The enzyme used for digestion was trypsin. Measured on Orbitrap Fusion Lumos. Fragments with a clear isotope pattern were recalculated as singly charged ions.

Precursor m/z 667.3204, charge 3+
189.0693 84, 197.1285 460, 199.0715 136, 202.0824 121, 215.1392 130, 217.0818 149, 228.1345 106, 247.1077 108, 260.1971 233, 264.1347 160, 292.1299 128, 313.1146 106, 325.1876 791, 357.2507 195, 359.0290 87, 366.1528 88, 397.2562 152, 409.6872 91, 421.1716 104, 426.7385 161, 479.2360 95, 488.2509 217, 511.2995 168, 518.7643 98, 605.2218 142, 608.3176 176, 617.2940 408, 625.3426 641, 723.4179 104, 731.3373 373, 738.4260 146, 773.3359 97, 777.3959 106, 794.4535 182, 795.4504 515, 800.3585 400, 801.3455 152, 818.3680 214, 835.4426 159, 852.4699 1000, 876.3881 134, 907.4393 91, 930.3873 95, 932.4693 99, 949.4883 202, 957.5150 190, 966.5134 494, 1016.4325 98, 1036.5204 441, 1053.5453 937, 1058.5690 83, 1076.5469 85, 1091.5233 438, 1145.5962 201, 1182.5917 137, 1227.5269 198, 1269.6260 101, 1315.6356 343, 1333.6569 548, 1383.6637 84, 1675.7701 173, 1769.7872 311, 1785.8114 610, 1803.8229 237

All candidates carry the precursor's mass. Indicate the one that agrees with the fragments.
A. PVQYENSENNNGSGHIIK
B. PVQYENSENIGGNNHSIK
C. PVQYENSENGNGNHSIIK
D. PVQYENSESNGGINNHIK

Answer: D
The counts of b and y ions that match are 13 for A, 13 for B, 13 for C and 21 for D.

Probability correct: 99%
Assignments: 197.1285 b2 | 199.0715 int(SE-H2O) | 202.0824 int(NS) | 217.0818 int(SE) | 228.1345 int(VQ) | 260.1971 y2 | 264.1347 int(QY-CO) | 292.1299 int(QY) | 325.1876 b3 | 366.1528 int(NNH) | 397.2562 y3 | 421.1716 int(QYE) | 426.7385 y8^2 | 479.2360 int(INNH) | 488.2509 b4 | 511.2995 y4 | 518.7643 y10-NH3^2 | 608.3176 y5-NH3 | 617.2940 b5 | 625.3426 y5 | 731.3373 b6 | 738.4260 y6 | 795.4504 y7 | 800.3585 b7-H2O | 801.3455 b7-NH3 | 818.3680 b7 | 835.4426 y8-NH3 | 852.4699 y8 | 930.3873 b8-NH3 | 949.4883 y9-NH3 | 966.5134 y9 | 1016.4325 b9-H2O | 1036.5204 y10-NH3 | 1053.5453 y10 | 1182.5917 y11 | 1269.6260 y12 | 1383.6637 y13 | 1675.7701 y15 | 1785.8114 y16-H2O | 1803.8229 y16